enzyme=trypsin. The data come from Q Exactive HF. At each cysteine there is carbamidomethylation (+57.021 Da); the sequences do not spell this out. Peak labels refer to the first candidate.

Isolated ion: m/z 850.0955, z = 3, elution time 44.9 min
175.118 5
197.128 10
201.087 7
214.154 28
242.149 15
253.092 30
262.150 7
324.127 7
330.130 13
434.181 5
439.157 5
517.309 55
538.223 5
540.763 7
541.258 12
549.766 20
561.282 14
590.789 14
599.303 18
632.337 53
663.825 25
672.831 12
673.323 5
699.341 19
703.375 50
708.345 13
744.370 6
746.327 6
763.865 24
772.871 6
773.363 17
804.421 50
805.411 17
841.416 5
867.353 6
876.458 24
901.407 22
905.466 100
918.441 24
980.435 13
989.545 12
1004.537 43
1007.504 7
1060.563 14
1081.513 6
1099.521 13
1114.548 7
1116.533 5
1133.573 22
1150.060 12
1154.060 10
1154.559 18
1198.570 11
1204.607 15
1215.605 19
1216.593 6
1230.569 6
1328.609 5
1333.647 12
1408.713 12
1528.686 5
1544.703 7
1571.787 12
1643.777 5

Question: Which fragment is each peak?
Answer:
y(1) +R 175.118
y(2) +S 262.150
y(5) +GVV 517.309
y(6) +N[Deamidated] 632.337
y(7) +A 703.375
y(8) +T 804.421
y(9) +T 905.466
y(10) +V 1004.537
y(11) +E 1133.573
y(12) +A 1204.607
y(13) +E 1333.647
y(22)^2+ 1154.060
b(2) +QI 242.149
b(8) 918.441
b(10) +PT 1116.533
b(11) +V 1215.605
b(12)^2+ +E 672.831
b(13)^2+ +A 708.345
b(14)^2+ +E 772.871
b(15) +V 1643.777
b(8)-NH3 901.407
b(10)-NH3 1099.521
b(10)-H2O^2+ 549.766
b(11)-NH3 1198.570
b(11)-H2O^2+ 599.303
b(12)-H2O^2+ 663.825
b(13)-H2O^2+ 699.341
b(14)-H2O^2+ 763.865
a(2) 214.154
int(EA) 201.087
int(EAE) 330.130
y(22)^2+ iso1 1154.559

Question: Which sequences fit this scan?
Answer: QIFDSRGNPTVEAEVTTAN[Deamidated]GVVSR
Certainty: 99%

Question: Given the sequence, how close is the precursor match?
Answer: The calculated m/z equals 850.0928; accordingly, the error equals +3.2 ppm.

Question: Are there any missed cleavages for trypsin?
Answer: Yes, 1; the enzyme did not cut after R6.